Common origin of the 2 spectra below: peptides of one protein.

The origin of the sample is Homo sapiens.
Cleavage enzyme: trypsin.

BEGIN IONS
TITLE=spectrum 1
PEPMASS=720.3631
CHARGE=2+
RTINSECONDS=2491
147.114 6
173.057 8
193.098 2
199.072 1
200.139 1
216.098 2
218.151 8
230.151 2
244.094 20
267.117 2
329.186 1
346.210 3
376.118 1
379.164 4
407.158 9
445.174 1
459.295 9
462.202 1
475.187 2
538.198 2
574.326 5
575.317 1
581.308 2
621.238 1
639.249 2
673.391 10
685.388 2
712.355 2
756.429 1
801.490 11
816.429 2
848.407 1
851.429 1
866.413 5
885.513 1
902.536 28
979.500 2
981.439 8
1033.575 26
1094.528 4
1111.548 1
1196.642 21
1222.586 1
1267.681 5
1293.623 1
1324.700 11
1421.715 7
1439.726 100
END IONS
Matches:
* DGAYMTKVDLQAK: 99%
Assignments:
ion	m/z
y1	147.114
y2	218.151
y3	346.210
y4	459.295
y5	574.326
y6	673.391
y7	801.490
y8	902.536
y9	1033.575
y10	1196.642
y11	1267.681
y12	1324.700
b2	173.057
b3	244.094
b4	407.158
b5	538.198
b6	639.249
b8	866.413
b9	981.439
b10	1094.528
b11	1222.586
b12	1293.623
y2-H2O	200.139
y3-NH3	329.186
y8-NH3	885.513
b6-H2O	621.238
b8-H2O	848.407
a3	216.098
a4	379.164
precursor	1439.726
internal TK	230.151

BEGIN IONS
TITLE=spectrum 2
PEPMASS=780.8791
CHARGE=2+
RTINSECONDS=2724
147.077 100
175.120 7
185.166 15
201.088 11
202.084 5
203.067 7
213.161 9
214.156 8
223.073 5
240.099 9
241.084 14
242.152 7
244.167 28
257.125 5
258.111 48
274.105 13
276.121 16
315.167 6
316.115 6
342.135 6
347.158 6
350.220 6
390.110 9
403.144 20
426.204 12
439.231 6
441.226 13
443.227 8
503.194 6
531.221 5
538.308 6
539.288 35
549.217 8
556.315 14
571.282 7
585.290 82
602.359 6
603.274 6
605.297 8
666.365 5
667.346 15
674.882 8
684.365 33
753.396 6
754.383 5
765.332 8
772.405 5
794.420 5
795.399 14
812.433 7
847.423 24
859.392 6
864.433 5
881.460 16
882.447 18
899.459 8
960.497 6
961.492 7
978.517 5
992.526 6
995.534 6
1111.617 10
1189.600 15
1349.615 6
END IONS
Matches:
* QISNLQQSISDAEQ: 99%
Assignments:
ion	m/z
y1	147.077
y2	276.121
y3	347.158
y5	549.217
b2	242.152
b4	443.227
b5	556.315
b6	684.365
b7	812.433
b8	899.459
y2-H2O	258.111
y8-H2O	859.392
b4-NH3	426.204
b5-NH3	539.288
b6-H2O	666.365
b6-NH3	667.346
b7-H2O	794.420
b7-NH3	795.399
b8-H2O	881.460
a2	214.156
internal AE	201.088
internal SN	202.084
internal SD	203.067
internal QQ	257.125
internal SDA	274.105
internal ISN	315.167
internal DAE	316.115

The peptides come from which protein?
Keratin, type II cytoskeletal 1 (KRT1, P04264).

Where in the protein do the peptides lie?
DGAYMTKVDLQAK (292-304), QISNLQQSISDAEQ (418-431).

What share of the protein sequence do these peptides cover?
Of the 644 residues in the protein, the peptides cover 27, or 4%.